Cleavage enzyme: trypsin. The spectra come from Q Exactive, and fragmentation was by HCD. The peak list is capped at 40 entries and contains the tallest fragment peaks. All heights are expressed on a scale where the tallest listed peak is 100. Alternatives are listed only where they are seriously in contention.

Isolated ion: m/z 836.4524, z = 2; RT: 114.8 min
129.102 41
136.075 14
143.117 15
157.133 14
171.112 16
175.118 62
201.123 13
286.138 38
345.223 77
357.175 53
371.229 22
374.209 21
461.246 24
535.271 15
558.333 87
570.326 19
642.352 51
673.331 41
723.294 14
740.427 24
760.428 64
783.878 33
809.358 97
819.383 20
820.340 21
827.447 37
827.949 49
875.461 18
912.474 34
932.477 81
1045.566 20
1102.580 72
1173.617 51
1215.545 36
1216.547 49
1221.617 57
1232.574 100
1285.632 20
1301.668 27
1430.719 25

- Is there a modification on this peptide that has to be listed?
  Modifications to report: none.

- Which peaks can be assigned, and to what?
  y(1) 175.118; internal LGD 286.138; b(3) 371.229; b(5) 570.326; b(7) 740.427; y(8) 760.428; parent-18^2 827.447; parent-18^2 isotope 827.949; y(9) 875.461; b(9) 912.474; y(10) 932.477; y(11) 1045.566; y(12) 1102.580; y(13) 1173.617; y(14) 1301.668; y(15) 1430.719

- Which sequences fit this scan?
  KLEQAGLGDGGGITTVR - high

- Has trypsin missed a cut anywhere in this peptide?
  Number missed: 1, directly after K1.

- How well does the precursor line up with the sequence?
  The mass error is -2.9 ppm, as the calculated m/z is 836.4549.

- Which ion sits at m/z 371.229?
  It is b(3) at m/z 371.229: the first 3 residues (KLE), charge 1+.